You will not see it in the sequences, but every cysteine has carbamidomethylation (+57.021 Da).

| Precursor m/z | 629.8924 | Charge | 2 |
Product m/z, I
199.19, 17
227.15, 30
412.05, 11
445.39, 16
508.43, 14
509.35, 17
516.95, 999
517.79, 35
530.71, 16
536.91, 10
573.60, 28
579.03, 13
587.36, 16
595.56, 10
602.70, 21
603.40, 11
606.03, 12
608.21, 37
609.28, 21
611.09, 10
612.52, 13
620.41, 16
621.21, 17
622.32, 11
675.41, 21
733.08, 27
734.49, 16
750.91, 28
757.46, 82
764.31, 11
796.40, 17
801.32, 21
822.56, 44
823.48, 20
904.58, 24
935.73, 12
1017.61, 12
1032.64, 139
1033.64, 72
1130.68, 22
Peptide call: ILPLFTEAVKK
Conf.: 99%
PTMs: none; Calculated monoisotopic mass: 1257.7697 Da; Precursor error: +0.5 ppm; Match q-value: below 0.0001; Source protein: Electron transfer flavoprotein subunit alpha (B2M23_01170, A0A0U3GD27); Species: Eubacterium limosum; Observed mass: 1257.770 Da; Residues whose order the peaks leave open: P3-L4, T6-K11
Peak labels: y6 675.41, y7 822.56, y9 1032.64, y9 2+ 516.95, y10 2+ 573.60, b2 227.15, y7 isotope 823.48, y9 isotope 1033.64

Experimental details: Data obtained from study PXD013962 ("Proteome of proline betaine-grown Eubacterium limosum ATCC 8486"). Organism: Eubacterium limosum. The sample: strain: ATCC 8486; material: cells; medium: defined medium with 50 mM proline betaine; treatment: growth substrate proline betaine. Proteins were digested with trypsin. Instrument = Orbitrap Fusion. Fragment m/z values are accurate only to about 0.5.